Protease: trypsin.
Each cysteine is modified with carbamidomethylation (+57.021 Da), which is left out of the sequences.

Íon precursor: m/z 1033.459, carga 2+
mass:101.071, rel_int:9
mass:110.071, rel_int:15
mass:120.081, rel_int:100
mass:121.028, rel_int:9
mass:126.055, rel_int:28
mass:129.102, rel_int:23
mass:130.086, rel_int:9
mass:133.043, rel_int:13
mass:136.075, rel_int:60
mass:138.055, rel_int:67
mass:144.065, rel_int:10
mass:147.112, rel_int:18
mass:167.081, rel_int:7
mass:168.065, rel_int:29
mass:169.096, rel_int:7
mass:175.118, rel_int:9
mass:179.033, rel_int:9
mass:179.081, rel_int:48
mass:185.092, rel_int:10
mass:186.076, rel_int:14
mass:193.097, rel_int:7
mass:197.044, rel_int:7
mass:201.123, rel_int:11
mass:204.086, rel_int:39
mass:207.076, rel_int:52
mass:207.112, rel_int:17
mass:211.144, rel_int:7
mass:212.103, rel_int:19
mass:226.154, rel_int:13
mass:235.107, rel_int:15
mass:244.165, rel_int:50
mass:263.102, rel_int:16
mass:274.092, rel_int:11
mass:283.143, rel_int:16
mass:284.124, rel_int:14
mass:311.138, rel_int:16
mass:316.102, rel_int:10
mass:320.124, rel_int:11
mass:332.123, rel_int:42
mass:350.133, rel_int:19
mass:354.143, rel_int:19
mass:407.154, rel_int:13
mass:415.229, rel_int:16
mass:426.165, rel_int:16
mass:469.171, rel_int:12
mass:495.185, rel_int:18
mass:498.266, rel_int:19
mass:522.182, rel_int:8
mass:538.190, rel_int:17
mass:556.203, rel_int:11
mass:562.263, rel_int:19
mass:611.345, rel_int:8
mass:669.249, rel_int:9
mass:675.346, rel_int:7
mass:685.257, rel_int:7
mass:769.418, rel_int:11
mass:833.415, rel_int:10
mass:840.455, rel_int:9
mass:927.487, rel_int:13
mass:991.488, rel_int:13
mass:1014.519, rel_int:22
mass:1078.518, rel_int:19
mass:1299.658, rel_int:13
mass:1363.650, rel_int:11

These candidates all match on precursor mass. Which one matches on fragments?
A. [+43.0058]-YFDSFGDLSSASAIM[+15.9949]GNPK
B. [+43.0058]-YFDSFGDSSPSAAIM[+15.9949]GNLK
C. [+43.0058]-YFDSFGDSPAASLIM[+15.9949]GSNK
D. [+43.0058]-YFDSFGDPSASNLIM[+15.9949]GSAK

A. Matched b and y ions: 13 for A, 6 for B, 6 for C and 6 for D.

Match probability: 85%
Ions assigned: 147.112 -> y1, 244.165 -> y2, 415.229 -> y4, 562.263 -> y5, 675.346 -> y6, 833.415 -> y8, 991.488 -> y10, 1078.518 -> y11, 1363.650 -> y14, 207.076 -> b1, 354.143 -> b2, 469.171 -> b3, 556.203 -> b4, 129.102 -> y1-H2O, 130.086 -> y1-NH3, 226.154 -> y2-H2O, 498.266 -> y5-CH4SO, 611.345 -> y6-CH4SO, 769.418 -> y8-CH4SO, 840.455 -> y9-CH4SO, 927.487 -> y10-CH4SO, 1014.519 -> y11-CH4SO, 1299.658 -> y14-CH4SO, 538.190 -> b4-H2O, 685.257 -> b5-H2O, 179.081 -> a1, 201.123 -> int LS, 207.112 -> int SF-CO, 212.103 -> int NP, 235.107 -> int SF, 263.102 -> int FD, 320.124 -> int FGD, 332.123 -> int FDS-H2O, 350.133 -> int FDS, 407.154 -> int DSFG, 120.081 -> immonium F, 136.075 -> immonium Y